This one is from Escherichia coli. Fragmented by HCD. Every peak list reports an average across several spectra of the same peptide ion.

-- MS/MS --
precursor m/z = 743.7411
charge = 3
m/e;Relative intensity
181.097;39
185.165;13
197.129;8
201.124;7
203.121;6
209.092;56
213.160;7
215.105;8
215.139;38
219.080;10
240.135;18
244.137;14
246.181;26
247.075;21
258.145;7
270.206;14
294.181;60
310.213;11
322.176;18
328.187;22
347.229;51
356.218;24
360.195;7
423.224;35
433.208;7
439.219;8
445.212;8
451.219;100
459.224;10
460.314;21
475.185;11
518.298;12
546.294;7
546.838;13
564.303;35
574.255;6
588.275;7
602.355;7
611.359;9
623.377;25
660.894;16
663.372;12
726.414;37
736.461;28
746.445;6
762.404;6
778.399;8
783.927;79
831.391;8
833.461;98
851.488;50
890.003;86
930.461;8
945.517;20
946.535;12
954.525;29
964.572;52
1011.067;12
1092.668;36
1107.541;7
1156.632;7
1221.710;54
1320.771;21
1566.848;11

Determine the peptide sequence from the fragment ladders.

For the precursor at m/z 743.7411 in charge state 3+, the neutral mass is 2228.201 Da.

y series from the C-terminal end, starting value H2O + H+ (19.018):
y2 246.181: +227.163 = a gap that could be K + V
y3 347.229: +101.048 = T
y4 460.314: +113.085 = L/I
y5 623.377: +163.063 = Y
y6 736.461: +113.084 = L/I
y7 851.488: +115.027 = D
y8 964.572: +113.084 = L/I
y9 1092.668: +128.096 = K
y10 1221.710: +129.042 = E
y11 1320.771: +99.061 = V
y13 1566.848: +246.077 = a gap that could be D + M
Final y -> MH+: 662.36 = a gap, not read here

Starting from a proton (1.007), the b series reads from the N-terminus:
b2 209.092: +208.085 = a gap that could be A + H
b3 322.176: +113.084 = L/I
b4 451.219: +129.043 = E
b5 564.303: +113.084 = L/I
b6 663.372: +99.069 = V
b7 778.399: +115.027 = D

Joining the ladders at b 778.399 and y 1320.771: 131.05 = M

Reading, N- to C-terminus: [208.085]LELVDMVEKLDLYLT[227.163] (unresolved stretches are given as masses). Read L as L or I.

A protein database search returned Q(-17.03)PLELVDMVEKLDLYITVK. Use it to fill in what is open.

Gap 208.085 -> Q(-17.03)P (208.085)
Gap 227.163 -> VK (227.163)
Whole peptide: calculated 2228.201 Da, measured 2228.201.

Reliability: 0.99
Fragment matches: {"181.097": "a2", "185.165": "internal LV-CO", "197.129": "internal IT-H2O", "201.124": "internal TV", "209.092": "b2", "213.160": "internal LV", "215.105": "internal VD", "215.139": "internal IT", "219.080": "internal DM-CO", "240.135": "internal EK-H2O", "246.181": "y2", "247.075": "internal DM", "258.145": "internal EK", "294.181": "a3", "322.176": "b3", "328.187": "internal LVD", "347.229": "y3", "356.218": "internal LEL", "423.224": "a4", "433.208": "b4-H2O", "445.212": "internal VDMV", "451.219": "b4", "459.224": "internal LVDM", "460.314": "y4", "475.185": "internal DMVE", "546.294": "b5-H2O", "546.838": "y9++", "564.303": "b5", "602.355": "y10-H2O++", "611.359": "y10++", "623.377": "y5", "660.894": "y11++", "663.372": "b6", "726.414": "y12++", "736.461": "y6", "778.399": "b7", "783.927": "y13++", "833.461": "y14++", "851.488": "y7", "890.003": "y15++", "945.517": "y16-H2O++", "954.525": "y16++", "964.572": "y8", "1011.067": "y17++", "1092.668": "y9", "1221.710": "y10", "1320.771": "y11", "1566.848": "y13"}